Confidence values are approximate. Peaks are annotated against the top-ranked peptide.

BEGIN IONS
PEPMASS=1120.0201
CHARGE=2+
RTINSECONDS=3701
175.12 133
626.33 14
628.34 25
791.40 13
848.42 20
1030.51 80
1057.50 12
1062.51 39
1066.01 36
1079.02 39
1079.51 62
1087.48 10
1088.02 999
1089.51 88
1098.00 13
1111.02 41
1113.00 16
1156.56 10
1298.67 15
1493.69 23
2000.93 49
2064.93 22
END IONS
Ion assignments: 175.12 is y1, 628.34 is y6, 791.40 is y7, 2064.93 is b20, 2000.93 is b20-64, 1088.02 is precursor-64^2, 1111.02 is precursor-18^2
Candidates: {"DLYANSVLSGGTTM[Oxidation]YPGIADR plus a sodium ion in place of a proton (+21.982 Da), site not determined": "low"}

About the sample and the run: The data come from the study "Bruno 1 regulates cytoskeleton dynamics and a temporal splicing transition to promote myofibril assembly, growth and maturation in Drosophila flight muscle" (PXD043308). The sample under study is from Drosophila melanogaster. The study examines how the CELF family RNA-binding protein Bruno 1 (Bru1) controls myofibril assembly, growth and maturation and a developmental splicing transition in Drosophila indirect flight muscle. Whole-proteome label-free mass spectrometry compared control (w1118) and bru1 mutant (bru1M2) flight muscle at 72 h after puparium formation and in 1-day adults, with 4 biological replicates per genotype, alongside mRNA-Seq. Digest: trypsin. For these measurements the instrument was Q Exactive HF and fragmentation was done by HCD.